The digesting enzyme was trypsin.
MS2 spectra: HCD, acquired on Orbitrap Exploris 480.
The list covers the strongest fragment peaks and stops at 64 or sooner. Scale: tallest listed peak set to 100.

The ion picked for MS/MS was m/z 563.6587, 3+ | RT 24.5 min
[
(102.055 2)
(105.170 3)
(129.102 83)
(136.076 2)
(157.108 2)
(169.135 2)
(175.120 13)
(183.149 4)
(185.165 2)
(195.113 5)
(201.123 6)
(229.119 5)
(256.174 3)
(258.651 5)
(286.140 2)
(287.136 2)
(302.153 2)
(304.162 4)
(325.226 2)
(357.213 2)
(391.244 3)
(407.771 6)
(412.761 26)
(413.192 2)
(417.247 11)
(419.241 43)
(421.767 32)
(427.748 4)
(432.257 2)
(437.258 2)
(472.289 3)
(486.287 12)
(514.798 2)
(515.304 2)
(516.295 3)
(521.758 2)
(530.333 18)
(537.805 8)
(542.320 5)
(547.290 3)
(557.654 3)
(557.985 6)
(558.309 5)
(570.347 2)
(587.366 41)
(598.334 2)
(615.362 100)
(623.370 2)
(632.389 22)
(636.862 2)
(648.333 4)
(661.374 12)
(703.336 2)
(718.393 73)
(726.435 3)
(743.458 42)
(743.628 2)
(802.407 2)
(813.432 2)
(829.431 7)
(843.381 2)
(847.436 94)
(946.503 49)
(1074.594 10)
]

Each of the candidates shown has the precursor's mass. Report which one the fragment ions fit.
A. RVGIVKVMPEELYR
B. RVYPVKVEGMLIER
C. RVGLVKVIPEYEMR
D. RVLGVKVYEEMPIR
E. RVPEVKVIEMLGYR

B fits best.

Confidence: 99%
Fragment ions: imm E at 102.055 | imm Y at 136.076 | y1-H2O at 157.108 | y1 at 175.120 | internal VE-CO at 201.123 | internal VE at 229.119 | b2 at 256.174 | b4++ at 258.651 | internal VEG at 286.140 | y2-NH3 at 287.136 | internal GML at 302.153 | y2 at 304.162 | internal PVK at 325.226 | internal KVE at 357.213 | a3 at 391.244 | b7-H2O++ at 412.761 | y3 at 417.247 | b3 at 419.241 | b7++ at 421.767 | b8++ at 486.287 | b9++ at 514.798 | b9++ M+1 at 515.304 | b4 at 516.295 | y4 at 530.333 | y9++ at 537.805 | prec-H2O+++ at 557.654 | prec-NH3+++ at 557.985 | a5 at 587.366 | b5-NH3 at 598.334 | b5 at 615.362 | b11++ at 636.862 | y5 at 661.374 | y6 at 718.393 | b6-NH3 at 726.435 | b6 at 743.458 | y7-H2O at 829.431 | y7 at 847.436 | y8 at 946.503 | y9 at 1074.594